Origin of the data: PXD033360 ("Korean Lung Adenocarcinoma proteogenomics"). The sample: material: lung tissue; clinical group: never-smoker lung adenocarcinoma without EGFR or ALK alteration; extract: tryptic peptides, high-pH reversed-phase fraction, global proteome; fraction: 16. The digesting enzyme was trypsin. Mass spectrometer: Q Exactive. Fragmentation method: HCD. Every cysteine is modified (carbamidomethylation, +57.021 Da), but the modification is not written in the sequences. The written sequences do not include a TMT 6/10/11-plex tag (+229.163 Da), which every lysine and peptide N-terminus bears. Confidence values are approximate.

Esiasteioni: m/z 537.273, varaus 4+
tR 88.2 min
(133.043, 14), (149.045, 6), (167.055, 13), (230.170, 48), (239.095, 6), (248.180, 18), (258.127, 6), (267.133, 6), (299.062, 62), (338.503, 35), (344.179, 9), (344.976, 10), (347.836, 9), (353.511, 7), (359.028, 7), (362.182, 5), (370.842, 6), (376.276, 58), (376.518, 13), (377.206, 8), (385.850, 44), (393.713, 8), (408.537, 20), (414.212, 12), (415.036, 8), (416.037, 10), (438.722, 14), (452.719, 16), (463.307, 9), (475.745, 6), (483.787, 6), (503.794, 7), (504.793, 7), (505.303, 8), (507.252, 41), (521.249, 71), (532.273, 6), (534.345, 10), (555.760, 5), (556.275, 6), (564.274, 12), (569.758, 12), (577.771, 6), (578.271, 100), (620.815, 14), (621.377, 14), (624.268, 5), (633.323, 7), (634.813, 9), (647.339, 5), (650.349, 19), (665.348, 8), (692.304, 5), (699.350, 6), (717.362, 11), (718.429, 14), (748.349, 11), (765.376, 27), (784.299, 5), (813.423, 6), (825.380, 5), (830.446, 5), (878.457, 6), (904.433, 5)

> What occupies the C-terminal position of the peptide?
Lysine [K].

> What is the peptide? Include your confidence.
RCPTCHNIIDNCK (prob. 99%)

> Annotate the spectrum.
133.043 [imm C(cam)]; 230.170 [tag ion]; 347.836 [b6³⁺]; 376.276 [y1]; 385.850 [b7³⁺]; 452.719 [b5²⁺]; 521.249 [b6²⁺]; 569.758 [b7-NH3²⁺]; 578.271 [b7²⁺]; 633.323 [y3-NH3]; 634.813 [b8²⁺]; 650.349 [y3]; 748.349 [y4-NH3]; 765.376 [y4]; 878.457 [y5]; 904.433 [b5]

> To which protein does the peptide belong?
Cytosolic 5'-nucleotidase 3A (NT5C3A, Q9H0P0), residues 102 to 114.

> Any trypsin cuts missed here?
It contains 1, located after R1.

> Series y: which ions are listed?
y1, y3, y4 and y5.

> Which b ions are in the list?
b5, b6, b7 and b8.